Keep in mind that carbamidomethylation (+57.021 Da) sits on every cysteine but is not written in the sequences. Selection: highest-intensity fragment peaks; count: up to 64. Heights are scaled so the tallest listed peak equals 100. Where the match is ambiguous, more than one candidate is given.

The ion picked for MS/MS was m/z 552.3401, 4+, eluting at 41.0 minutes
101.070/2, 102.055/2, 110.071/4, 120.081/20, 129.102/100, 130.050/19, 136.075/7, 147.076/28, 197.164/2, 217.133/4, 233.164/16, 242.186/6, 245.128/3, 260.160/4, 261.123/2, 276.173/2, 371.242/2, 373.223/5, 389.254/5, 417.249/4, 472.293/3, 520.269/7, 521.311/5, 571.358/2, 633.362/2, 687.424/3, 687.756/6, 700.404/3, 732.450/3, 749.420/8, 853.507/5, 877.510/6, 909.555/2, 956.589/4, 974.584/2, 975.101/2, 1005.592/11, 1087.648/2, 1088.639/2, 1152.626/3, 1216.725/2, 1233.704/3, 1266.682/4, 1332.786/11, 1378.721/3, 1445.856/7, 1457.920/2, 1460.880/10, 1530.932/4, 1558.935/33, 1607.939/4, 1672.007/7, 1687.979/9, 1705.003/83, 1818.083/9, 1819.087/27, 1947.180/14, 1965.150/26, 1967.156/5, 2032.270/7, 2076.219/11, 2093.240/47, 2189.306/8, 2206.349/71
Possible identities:
  IKFLPFKVVEKKTKPYIQ - 99%
Formula: C109H176N24O24
Calculated mass: 2205.3289 Da
Explained intensity: 53%
Cleavages seen: 13 of 17
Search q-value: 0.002
From protein: Endoplasmic reticulum chaperone BiP (Hspa5, P20029)
Position in protein: 113-130
Measured neutral mass: 2205.331 Da
Assignments: y14 (1705.003), y17 (2093.240), y1 (147.076), y16 (1965.150), imm. F (120.081), y1-NH3 (130.050), b16 (1947.180), y17-NH3 (2076.219), y11 (1332.786), y12 (1460.880), y14-NH3 (1687.979), y15 (1818.083), y6 (749.420), y4 (520.269), imm. Y (136.075), y7 (877.510), b2 (242.186), b17+++ M+1 (687.756), internal PFK (373.223), b3 (389.254), b8-NH3 (956.589), y2 (260.160), y13 (1607.939), internal PF-CO (217.133), internal PFKVVE (700.404), internal PF (245.128), internal PFKV (472.293), b17+++ (687.424), y10 (1233.704), y15++ (909.555), b12 (1457.920), internal PY (261.123), internal PFKVV (571.358), b3-H2O (371.242), imm. E (102.055), imm. Q (101.070)

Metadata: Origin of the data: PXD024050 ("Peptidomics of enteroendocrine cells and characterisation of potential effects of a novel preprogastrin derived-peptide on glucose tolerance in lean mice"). The material is from Mus musculus. No digest: the peptides were measured without adding a protease. Run on Q Exactive.